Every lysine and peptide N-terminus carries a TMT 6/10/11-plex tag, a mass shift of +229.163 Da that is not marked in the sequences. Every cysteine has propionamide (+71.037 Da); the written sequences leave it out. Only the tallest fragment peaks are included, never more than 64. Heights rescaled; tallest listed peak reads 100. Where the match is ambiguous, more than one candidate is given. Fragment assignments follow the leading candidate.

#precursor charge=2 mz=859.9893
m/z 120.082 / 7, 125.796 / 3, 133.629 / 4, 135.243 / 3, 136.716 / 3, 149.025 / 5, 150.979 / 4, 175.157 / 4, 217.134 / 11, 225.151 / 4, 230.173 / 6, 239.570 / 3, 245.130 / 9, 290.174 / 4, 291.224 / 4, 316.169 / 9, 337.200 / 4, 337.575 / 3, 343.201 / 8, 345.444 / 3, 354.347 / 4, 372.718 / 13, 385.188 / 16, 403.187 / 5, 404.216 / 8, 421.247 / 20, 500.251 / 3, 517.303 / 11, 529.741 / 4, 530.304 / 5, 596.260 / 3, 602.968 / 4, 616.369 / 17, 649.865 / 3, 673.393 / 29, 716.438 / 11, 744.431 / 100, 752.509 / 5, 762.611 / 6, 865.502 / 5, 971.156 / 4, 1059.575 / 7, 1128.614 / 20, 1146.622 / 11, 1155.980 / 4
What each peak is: 290.174 [y3], 404.216 [b1], 517.303 [b2], 616.369 [b3], 673.393 [b4], 744.431 [b5], 1059.575 [b8], 1146.622 [b9], 343.201 [y4-H2O], 1128.614 [b9-H2O], 716.438 [a5], 217.134 [internal PF-CO], 245.130 [internal PF], 316.169 [internal APF], 120.082 [immonium F], 230.173 [intact tag]
Proposed peptide: CLVGAPFASLVATGL
Confidence: confident
Also possible: none found
Chemical formula: C76[13C]4H132N17[15N]O21S
Bond coverage: 8 of 14
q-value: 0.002
Order not shown by the fragments: P6-A8, L10-A12, T13-L15

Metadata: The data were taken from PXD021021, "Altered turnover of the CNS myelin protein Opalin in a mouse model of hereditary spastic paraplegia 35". The sample material stems from Mus musculus. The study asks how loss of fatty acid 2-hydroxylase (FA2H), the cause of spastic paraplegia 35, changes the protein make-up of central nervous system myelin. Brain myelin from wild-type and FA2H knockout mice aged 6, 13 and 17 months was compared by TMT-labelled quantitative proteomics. Recorded for this sample: material: brain myelin; mixed conditions: wild type and FA2H knockout at 6, 13 and 17 months. Protein cleavage by trypsin. Source instrument: LTQ Orbitrap Velos. Note that fragments of known charge are reported as if singly charged.